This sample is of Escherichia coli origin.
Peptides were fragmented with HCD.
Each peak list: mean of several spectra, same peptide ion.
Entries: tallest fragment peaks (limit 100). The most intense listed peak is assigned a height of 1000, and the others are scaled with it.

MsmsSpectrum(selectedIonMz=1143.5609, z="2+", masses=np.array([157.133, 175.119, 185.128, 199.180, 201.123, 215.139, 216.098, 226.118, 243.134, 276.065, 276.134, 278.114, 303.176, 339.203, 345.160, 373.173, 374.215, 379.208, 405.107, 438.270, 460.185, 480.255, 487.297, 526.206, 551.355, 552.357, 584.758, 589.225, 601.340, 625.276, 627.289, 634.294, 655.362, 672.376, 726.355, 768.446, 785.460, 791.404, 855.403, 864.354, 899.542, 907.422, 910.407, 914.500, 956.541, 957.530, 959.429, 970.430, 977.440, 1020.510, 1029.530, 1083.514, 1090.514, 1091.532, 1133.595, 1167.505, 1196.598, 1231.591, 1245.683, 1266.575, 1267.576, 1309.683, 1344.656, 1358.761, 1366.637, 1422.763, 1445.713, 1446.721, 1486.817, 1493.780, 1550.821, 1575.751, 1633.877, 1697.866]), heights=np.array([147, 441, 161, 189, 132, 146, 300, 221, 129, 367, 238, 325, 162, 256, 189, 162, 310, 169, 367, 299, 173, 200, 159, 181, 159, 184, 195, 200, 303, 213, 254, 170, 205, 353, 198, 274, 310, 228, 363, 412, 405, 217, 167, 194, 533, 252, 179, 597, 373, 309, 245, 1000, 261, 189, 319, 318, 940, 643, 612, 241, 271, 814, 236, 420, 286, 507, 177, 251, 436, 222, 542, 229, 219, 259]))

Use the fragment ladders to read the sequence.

The precursor appears at m/z 1143.5609 with charge 2+; its neutral mass is 2285.107 Da.

From a start of water plus a proton (19.018), the y ions read from the C-terminal end:
y1 175.119: +156.101 = R
y3 379.208: +204.089 = a gap that could be F + G
y4 480.255: +101.047 = T
y5 627.289: +147.034 = M(+15.99)
y6 726.355: +99.066 = V
y7 855.403: +129.048 = E
y8 970.430: +115.027 = D
y9 1083.514: +113.084 = L/I
y10 1196.598: +113.084 = L/I
y11 1309.683: +113.085 = L/I
y12 1422.763: +113.080 = L/I
y 1550.821: +128.058 = a gap that could be Q, or A + G
What is left from the last y ion to MH+: 735.29 = a gap, not read here

b ladder, starting at 1.007 for a proton, read from the N-terminus:
b2 185.128: +184.121 = a gap that could be A + L/I
b 345.160: +160.032 = a gap that could be C + G
b 460.185: +115.025 = D
b 589.225: +129.040 = E
b 864.354: +275.129 = a gap that could be F + Q, or K + M(+15.99)
b 977.440: +113.086 = L/I
b 1090.514: +113.074 = L/I

The complement of y 1550.821 lies 147.08 from b 589.225: F

The steps fix <184.121><160.032>DEF<128.058>LLLLDEVM[Oxidation]T<204.089>R, where a mass stands for residues that they leave open. L is written for L/I.

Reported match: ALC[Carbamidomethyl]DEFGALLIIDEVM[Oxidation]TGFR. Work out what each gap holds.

184.121 = AL (calculated 184.121)
160.032 = C[Carbamidomethyl] (calculated 160.031)
128.058 = GA (calculated 128.059)
204.089 = GF (calculated 204.090)
Its calculated mass is 2285.107 Da, and the precursor gives 2285.107.

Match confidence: 99%
Matched peaks: 157.133: a2 | 175.119: y1 | 185.128: b2 | 276.134: internal FGA | 345.160: b3 | 379.208: y3 | 405.107: internal C[Carbamidomethyl]DE | 460.185: b4 | 480.255: y4 | 589.225: b5 | 627.289: y5 | 726.355: y6 | 791.404: y7-CH4SO | 855.403: y7 | 864.354: b8 | 959.429: b9-H2O | 970.430: y8 | 977.440: b9 | 1083.514: y9 | 1090.514: b10 | 1091.532: b10 iso1 | 1196.598: y10 | 1245.683: y11-CH4SO | 1309.683: y11 | 1358.761: y12-CH4SO | 1422.763: y12 | 1486.817: y14-CH4SO | 1493.780: y13 | 1550.821: y14 | 1633.877: y15-CH4SO | 1697.866: y15